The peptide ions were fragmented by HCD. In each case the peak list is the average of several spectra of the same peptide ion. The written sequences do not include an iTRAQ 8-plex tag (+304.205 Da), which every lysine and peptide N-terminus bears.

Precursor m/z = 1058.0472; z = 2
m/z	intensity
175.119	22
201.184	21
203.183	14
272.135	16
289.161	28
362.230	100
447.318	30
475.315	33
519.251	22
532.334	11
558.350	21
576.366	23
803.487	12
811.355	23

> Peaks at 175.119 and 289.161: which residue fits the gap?
Measured gap 114.042 versus residue mass 114.043: a match to asparagine (N).

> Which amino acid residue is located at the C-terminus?
Arginine, symbol R.

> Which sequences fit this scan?
1. GITINTATVEYETENR (very high)

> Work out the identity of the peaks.
175.119: y_1, 272.135: y_2-NH3, 289.161: y_2, 362.230: b_1, 447.318: a_2, 475.315: b_2, 519.251: y_4, 558.350: b_3-H2O, 576.366: b_3, 803.487: b_5, 811.355: y_6

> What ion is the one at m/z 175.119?
m/z 175.119 is identified as y_1, representing the last residue (R), charge 1+.

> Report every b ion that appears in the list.
b1, b2, b3 and b5.

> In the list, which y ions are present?
y1, y2, y4 and y6.

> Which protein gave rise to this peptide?
Elongation factor Tu, chloroplastic (TUFA, P17745), residues 127 to 142.